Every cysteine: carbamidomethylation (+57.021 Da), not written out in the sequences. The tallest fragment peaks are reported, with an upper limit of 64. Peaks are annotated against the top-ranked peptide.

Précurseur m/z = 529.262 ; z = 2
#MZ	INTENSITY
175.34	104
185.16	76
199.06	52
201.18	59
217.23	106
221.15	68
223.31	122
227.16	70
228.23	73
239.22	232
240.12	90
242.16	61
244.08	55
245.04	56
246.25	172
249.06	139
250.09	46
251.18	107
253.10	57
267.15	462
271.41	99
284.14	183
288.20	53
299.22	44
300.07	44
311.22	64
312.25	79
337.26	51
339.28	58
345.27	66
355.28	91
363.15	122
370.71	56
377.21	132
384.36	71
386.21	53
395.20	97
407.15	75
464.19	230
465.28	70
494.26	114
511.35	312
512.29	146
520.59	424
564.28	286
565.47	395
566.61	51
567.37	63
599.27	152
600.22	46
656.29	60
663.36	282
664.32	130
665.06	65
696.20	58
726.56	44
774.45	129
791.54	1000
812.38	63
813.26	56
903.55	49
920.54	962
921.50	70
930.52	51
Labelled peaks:
y1 +R: 175.34
y2 +A: 246.25
y5 +GNF: 564.28
y6 +V: 663.36
y7 +Q: 791.54
y8 +E: 920.54
b2 +HE: 267.15
b3 +Q: 395.20
b4 +V: 494.26
b7 +GNF: 812.38
y2-H2O: 228.23
y7-NH3: 774.45
y8-NH3: 903.55
b2-H2O: 249.06
b3-H2O: 377.21
a2: 239.22
precursor-H2O 2+: 520.59
y6 13C: 664.32
y8 13C: 921.50
Rank 1: HEQVGNFAR
Match probability: 99%
Modified residues: none | Formula: C45H68N16O14 | Share of listed intensity explained: 55% | Cleavages seen: 6 of 8 | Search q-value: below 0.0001 | Protein's organism: Mus musculus | Order not shown by the fragments: G5-F7

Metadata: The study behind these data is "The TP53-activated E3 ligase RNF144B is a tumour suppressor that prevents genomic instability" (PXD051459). Species of origin: Mus musculus. The study asks which proteins the TP53 target E3 ubiquitin ligase RNF144B controls during suppression of transformation. Oncogene-expressing (E1A and HRas G12V) mouse embryonic fibroblasts carrying a control shRNA against Renilla luciferase or an shRNA against Rnf144b were compared by label-free steady-state proteomics in three biological replicates each. Conditions of this sample: material: oncogene-expressing (E1A, HRas G12V) mouse embryonic fibroblasts; genotype: Rnf144b knockdown (shRNA); medium: DMEM with 10% FBS. Proteolysis: trypsin. The peptide ions were fragmented by HCD; the mass spectrometer was Orbitrap Eclipse. Fragment masses are of low resolution, good to about 0.5 m/z.